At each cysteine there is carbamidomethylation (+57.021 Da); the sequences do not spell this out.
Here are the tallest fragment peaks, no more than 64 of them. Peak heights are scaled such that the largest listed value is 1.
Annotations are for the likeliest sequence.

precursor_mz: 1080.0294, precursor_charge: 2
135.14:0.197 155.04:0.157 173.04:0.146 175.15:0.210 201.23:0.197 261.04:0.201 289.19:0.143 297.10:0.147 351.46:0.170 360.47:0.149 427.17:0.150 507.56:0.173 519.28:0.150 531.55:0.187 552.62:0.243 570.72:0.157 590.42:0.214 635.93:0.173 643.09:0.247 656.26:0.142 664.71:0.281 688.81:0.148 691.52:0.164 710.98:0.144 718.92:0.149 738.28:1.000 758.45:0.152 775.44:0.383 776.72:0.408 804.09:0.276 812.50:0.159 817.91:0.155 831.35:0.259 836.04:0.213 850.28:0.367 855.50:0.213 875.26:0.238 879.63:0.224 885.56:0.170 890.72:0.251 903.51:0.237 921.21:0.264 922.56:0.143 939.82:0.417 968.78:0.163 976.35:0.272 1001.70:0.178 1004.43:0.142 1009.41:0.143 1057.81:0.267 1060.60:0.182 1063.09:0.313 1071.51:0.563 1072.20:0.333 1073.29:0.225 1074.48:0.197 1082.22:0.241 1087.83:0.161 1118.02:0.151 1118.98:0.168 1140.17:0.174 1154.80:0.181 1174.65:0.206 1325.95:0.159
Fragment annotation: 175.15 -> y1+; 590.42 -> y5+; 775.44 -> y7+; 890.72 -> y8+; 738.28 -> y13++; 201.23 -> b2+; 968.78 -> b11+; 1154.80 -> b12+; 758.45 -> y7-NH3+; 1174.65 -> y10-NH3+; 879.63 -> b10-H2O+; 173.04 -> a2+; 1071.51 -> parent-H2O++
Rank 1: SLLAGGADVLAWDDNAGSRDR
Probability correct: 99%
Modifications: none; Chemical formula: C90H143N29O33; Theoretical neutral mass: 2158.0403 Da; Precursor mass error: +1.8 ppm; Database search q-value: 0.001; Source protein: UDP-N-acetylmuramoylalanine--D-glutamate ligase (murD, A0A2N9AIS7); Residues: 27-47; Species: Methylorubrum extorquens; Measured neutral mass: 2158.044 Da; Order not fixed by the main ion series: S1-L2, L3-D8, V9-A11, N15-A16, G17-D20

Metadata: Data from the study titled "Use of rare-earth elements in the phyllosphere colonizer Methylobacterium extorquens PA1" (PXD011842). Organism(s): Methylorubrum extorquens PA1. The sample: strain: PA1; material: bacterial cells. The digesting enzyme was trypsin. Which instrument and fragmentation? Orbitrap Fusion and HCD. Low-resolution MS/MS; allow 0.5 m/z on fragment masses.